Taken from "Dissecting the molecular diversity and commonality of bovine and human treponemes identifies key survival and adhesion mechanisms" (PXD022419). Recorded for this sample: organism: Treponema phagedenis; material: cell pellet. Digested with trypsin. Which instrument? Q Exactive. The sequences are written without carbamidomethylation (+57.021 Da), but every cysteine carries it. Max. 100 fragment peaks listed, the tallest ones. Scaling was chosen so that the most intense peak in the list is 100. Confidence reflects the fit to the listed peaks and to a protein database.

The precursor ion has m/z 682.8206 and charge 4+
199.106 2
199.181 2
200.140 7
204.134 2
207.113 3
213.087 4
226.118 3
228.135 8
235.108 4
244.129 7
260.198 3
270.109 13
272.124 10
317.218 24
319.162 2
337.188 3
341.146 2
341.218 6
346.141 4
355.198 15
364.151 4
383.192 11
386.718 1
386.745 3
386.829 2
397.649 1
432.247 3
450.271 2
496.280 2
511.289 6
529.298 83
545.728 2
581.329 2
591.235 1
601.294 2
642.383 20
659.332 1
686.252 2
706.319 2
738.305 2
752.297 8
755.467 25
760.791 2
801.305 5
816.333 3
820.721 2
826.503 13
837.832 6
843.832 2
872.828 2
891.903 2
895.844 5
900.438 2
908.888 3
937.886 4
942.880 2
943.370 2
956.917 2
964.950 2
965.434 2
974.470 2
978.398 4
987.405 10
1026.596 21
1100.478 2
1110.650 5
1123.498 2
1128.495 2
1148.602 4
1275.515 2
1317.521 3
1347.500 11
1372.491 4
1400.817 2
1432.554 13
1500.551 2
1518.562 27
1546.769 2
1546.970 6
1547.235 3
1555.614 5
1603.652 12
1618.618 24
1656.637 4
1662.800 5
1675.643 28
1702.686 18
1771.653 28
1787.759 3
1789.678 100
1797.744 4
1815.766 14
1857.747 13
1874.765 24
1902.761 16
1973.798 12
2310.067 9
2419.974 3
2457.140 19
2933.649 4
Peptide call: DGVFSEFFHVNDADGNLALIPDGIK with a calcium ion in place of two protons (+37.947 Da) (unlocalised)
Chance of being right: 90%
Precursor neutral mass: 2727.253 Da
Fragment annotation: {"internal-NL-CO": 200.14, "internal-FS-CO": 207.11, "internal-PD": 213.09, "internal-NL": 228.14, "internal-FS": 235.11, "a3": 244.13, "y2": 260.20, "internal-PDG": 270.11, "b3": 272.12, "y3": 317.22, "internal-FSE-H2O": 346.14, "internal-FSE": 364.15, "internal-IPDG": 383.19, "y4": 432.25, "y5-H2O": 511.29, "y5": 529.30, "y6": 642.38, "b13++": 752.30, "y7": 755.47, "y8": 826.50, "y17++": 900.44, "b17-H2O++": 942.88, "b17-NH3++": 943.37, "b18-H2O++": 978.40, "b18++": 987.41, "b20++": 1100.48, "y11": 1110.65, "b12": 1432.55, "b14": 1618.62, "y16": 1662.80, "b15": 1675.64, "b16-H2O": 1771.65, "b16": 1789.68, "a17": 1874.77, "b17": 1902.76, "b18": 1973.80, "y21": 2310.07, "y22": 2457.14}